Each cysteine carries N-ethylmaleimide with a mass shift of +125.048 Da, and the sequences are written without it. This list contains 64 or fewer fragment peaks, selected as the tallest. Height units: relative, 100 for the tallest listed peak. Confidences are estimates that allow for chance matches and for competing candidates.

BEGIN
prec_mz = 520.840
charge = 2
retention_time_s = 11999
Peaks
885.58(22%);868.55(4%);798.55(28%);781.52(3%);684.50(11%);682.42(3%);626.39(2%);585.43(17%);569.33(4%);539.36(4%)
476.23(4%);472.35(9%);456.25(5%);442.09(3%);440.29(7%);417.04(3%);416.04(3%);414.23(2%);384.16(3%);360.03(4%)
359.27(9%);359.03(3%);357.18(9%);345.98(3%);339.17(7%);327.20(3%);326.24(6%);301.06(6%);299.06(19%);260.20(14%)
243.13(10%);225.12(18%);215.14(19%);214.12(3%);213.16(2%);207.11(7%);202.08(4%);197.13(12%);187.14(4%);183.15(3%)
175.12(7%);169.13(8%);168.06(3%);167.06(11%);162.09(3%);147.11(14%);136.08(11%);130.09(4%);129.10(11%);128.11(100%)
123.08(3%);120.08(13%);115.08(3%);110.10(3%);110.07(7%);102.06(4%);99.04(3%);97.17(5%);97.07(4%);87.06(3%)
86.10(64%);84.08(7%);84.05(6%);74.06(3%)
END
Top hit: [Acetyl]-LSNVLLVLK (0.90)
Modified residues: acetylation on the N-terminus | Formula: C49H89N11O13 | Explained intensity: 71% | Bonds covered: 8 of 8 | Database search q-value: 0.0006 | Protein match: Midasin (Dmel\CG13185, A8DYB0) | Protein positions: 4519-4527
Fragment annotation: 84.08 (Imm-K-NH3) | 86.10 (Imm-L/I) | 87.06 (Imm-N) | 128.11 (a(1)) | 129.10 (y(1)-H2O) | 130.09 (y(1)-NH3) | 147.11 (y(1)) | 202.08 (int. SN) | 213.16 (int. VL) | 214.12 (int. NV) | 215.14 (a(2)) | 225.12 (b(2)-H2O) | 243.13 (b(2)) | 260.20 (y(2)) | 326.24 (int. VLL) | 327.20 (int. NVL) | 339.17 (b(3)-H2O) | 357.18 (b(3)) | 359.27 (y(3)) | 414.23 (int. SNVL) | 440.29 (int. NVLL) | 456.25 (b(4)) | 472.35 (y(4)) | 569.33 (b(5)) | 585.43 (y(5)) | 682.42 (b(6)) | 684.50 (y(6)) | 781.52 (y(7)-NH3) | 798.55 (y(7)) | 868.55 (y(8)-NH3) | 885.58 (y(8))

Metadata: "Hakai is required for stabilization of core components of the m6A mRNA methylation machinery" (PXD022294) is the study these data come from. Sample organism: Drosophila melanogaster. Conditions of this sample: strain: S2R+; material: cells; genotype: control knockdown (lacZ dsRNA). Digest: trypsin. Precursors were fragmented using HCD; instrument: Q Exactive Plus.